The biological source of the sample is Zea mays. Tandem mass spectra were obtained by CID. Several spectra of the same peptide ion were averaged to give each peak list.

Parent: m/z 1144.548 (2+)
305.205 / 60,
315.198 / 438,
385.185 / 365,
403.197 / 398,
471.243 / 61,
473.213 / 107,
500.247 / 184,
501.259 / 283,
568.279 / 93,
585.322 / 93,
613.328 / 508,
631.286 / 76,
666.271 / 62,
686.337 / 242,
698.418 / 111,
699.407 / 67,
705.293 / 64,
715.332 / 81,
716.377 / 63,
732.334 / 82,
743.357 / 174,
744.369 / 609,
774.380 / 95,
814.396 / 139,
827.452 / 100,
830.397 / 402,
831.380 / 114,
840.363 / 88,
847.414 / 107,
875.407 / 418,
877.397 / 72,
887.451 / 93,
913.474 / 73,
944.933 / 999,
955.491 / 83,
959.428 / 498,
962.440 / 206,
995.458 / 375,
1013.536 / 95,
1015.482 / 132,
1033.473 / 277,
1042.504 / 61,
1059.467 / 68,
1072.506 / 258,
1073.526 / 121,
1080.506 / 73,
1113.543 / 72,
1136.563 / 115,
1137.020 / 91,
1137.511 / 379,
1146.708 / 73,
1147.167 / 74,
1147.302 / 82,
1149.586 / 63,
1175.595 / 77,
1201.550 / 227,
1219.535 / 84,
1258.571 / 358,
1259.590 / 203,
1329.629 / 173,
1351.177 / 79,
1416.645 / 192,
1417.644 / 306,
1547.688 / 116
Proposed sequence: MGINPIVM[+15.9949]SAGELESGNAGEPAK
Estimated probability: 80%
Also possible: M[+15.9949]GINPIVMSAGELESGNAGEPAK (10%)
Same sequence; the site is what is uncertain.
Assigned peaks (top candidate): 315.198 [y3], 501.259 [y5], 686.337 [y7], 743.357 [y8], 959.428 [y10], 1072.506 [y11], 1073.526 [y11 isotope], 1201.550 [y12], 1258.571 [y13], 1259.590 [y13 isotope], 1329.629 [b13], 1416.645 [y15], 1417.644 [y15 isotope]